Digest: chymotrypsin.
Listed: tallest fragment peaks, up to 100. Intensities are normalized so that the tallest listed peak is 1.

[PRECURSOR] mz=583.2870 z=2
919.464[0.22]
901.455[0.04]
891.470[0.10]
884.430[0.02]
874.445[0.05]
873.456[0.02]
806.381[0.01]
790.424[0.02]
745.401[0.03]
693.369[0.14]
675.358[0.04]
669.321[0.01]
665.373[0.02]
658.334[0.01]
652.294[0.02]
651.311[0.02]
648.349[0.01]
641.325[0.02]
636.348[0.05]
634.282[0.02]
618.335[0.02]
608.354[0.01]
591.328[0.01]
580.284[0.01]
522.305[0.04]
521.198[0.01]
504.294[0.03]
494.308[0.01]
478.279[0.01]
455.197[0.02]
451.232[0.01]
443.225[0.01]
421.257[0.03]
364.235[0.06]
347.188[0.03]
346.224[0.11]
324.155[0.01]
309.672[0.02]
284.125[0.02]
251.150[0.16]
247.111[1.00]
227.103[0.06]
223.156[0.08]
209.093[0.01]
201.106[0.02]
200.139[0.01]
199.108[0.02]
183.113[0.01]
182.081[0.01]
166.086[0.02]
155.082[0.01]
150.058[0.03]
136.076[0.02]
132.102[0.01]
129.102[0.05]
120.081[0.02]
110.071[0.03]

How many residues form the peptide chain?
A total of 11 residues.

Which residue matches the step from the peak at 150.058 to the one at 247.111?
They sit 97.053 apart, and that matches proline (P) (residue mass 97.053).

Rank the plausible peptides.
HLLGTNGPEPM
Confidence: 0.99

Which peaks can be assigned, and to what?
imm H = 110.071, y1 = 150.058, internal-GP = 155.082, internal-PE-CO = 199.108, internal-PE-H2O = 209.093, a2 = 223.156, internal-PE = 227.103, y2 = 247.111, b2 = 251.150, internal-GPE = 284.125, b6-H2O 2+ = 309.672, internal-PEP = 324.155, b3-H2O = 346.224, b7 2+ = 347.188, b3 = 364.235, b4 = 421.257, b9-H2O 2+ = 451.232, y4-H2O = 455.197, a5 = 494.308, b5-H2O = 504.294, b5 = 522.305, a6 = 608.354, b6-H2O = 618.335, b6 = 636.348, a7 = 665.373, b7-H2O = 675.358, b7 = 693.369, b8 = 790.424, a9 = 891.470, b9-H2O = 901.455, b9 = 919.464

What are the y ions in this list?
y1 and y2.